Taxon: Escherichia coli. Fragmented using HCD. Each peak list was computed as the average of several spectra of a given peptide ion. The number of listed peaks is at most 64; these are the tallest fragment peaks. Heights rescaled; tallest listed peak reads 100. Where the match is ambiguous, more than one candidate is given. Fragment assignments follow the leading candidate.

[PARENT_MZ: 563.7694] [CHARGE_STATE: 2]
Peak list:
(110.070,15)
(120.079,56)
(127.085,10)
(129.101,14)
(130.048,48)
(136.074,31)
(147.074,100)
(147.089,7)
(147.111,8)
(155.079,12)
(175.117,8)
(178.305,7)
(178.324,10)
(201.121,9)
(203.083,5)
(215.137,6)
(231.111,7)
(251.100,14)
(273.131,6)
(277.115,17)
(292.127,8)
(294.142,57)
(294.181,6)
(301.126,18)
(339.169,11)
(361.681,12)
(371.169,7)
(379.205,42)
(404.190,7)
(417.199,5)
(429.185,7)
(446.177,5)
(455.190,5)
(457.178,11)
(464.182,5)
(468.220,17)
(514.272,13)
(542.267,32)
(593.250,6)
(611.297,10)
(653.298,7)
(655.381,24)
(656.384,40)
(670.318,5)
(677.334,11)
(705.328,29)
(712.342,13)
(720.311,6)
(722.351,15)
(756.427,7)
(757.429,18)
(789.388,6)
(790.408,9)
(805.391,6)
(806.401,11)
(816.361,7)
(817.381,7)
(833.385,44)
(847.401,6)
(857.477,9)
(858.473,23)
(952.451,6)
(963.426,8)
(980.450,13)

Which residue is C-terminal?
Glutamine (Q).

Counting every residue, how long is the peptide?
8 residues in total.

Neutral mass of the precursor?
1125.524 Da [(m/z − 1.00728) × 2].

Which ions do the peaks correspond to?
110.07: imm(H)
120.08: imm(F)
130.05: y1-NH3
136.07: imm(Y)
147.07: y1
273.13: internal HY-CO
277.12: y2-NH3
292.13: internal YQ
294.14: y2
301.13: internal HY
379.21: b3
404.19: y3-H2O
417.20: b6²⁺
429.19: internal QHY
455.19: internal YYQ
464.18: internal HYY
514.27: a4
542.27: b4
677.33: a5
705.33: b5
805.39: a6
816.36: b6-NH3
833.39: b6
952.45: a7
963.43: b7-NH3
980.45: b7

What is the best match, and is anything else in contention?
LQHYYQFQ
Estimated confidence: 0.99

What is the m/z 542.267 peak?
The annotation at m/z 542.267 is b4, which stands for the first 4 residues (LQHY), charge 1+.

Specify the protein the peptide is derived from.
Glycine--tRNA ligase alpha subunit (glyQ, P00960), residues 77 to 84.